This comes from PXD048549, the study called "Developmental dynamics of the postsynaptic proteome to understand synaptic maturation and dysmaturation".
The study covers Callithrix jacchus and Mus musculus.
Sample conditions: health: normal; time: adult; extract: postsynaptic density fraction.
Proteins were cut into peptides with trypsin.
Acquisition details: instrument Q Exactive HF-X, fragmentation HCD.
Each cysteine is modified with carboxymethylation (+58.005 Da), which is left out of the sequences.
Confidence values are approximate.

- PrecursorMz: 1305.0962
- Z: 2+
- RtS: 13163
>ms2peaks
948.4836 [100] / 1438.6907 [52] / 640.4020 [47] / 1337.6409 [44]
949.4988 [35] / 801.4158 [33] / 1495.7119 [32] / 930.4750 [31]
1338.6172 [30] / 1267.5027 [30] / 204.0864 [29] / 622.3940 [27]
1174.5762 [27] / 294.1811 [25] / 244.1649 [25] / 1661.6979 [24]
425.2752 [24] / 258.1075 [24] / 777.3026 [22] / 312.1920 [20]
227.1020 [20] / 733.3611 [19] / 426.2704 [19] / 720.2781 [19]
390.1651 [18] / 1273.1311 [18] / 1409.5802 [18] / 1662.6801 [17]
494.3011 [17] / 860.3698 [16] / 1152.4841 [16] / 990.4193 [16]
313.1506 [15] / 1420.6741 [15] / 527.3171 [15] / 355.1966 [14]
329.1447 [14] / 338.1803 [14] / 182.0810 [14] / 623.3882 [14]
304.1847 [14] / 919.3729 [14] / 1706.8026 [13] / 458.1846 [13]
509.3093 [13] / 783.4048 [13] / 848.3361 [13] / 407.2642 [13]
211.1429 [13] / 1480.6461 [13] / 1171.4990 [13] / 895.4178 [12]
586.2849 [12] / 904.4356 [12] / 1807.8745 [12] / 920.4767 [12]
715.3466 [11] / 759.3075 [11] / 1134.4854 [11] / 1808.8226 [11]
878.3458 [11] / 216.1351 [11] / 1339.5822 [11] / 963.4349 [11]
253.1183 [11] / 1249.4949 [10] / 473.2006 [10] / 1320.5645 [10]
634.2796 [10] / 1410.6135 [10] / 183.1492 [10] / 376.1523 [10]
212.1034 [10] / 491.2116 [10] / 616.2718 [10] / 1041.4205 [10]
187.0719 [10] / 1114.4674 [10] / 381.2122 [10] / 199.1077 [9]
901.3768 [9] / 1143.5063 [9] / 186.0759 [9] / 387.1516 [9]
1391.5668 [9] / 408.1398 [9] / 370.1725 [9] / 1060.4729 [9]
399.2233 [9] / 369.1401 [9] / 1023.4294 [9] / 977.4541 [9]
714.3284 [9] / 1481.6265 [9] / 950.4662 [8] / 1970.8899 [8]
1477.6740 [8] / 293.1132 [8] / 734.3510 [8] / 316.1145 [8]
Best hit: KSPLTICFPEYTGPNTYEDAAAY - confident
PTMs: only the fixed ones; Theoretical neutral mass: 2608.1679 Da; Mass error: +3.8 ppm; Bonds covered: 15 of 22; From protein: Guanine nucleotide-binding protein G(o) subunit alpha (GNAO1, A0A2R8P4V7); Order not shown by the fragments: K1-S2, P3-L4, P9-E10, P14-N15, Y17-A20
Fragment annotation:
m/z 948.4836: b8
m/z 1438.6907: b12
m/z 640.4020: b6
m/z 1337.6409: b11
m/z 801.4158: b7
m/z 1495.7119: b13
m/z 930.4750: b8-H2O
m/z 622.3940: b6-H2O
m/z 1174.5762: b10
m/z 294.1811: int(PLT-H2O)
m/z 1661.6979: y15
m/z 425.2752: int(PLTI)
m/z 258.1075: int(DAA)
m/z 312.1920: int(PLT)
m/z 227.1020: int(PE)
m/z 733.3611: int(PLTICF)
m/z 426.2704: b4
m/z 720.2781: int(PNTYED)
m/z 390.1651: int(PEY)
m/z 313.1506: int(PNT)
m/z 1420.6741: b12-H2O
m/z 527.3171: b5
m/z 329.1447: int(DAAA)
m/z 182.0810: y1
m/z 1706.8026: b15
m/z 509.3093: b5-H2O
m/z 783.4048: b7-H2O
m/z 211.1429: int(PL)
m/z 1171.4990: y11
m/z 895.4178: b16-H2O 2+
m/z 904.4356: b16 2+
m/z 1807.8745: b16
m/z 216.1351: b2
m/z 253.1183: y2
m/z 183.1492: int(PL-CO)
m/z 376.1523: int(TIC)
m/z 212.1034: int(PN)
m/z 491.2116: int(PEYT)
m/z 187.0719: int(DA)
m/z 1114.4674: y10
m/z 199.1077: b2-NH3
m/z 1143.5063: b20 2+
m/z 387.1516: int(EDAA)
m/z 408.1398: int(YED)
m/z 370.1725: int(TGPN)
m/z 399.2233: int(SPLT)
m/z 977.4541: b17-NH3 2+
m/z 293.1132: int(EY)
m/z 316.1145: int(EDA)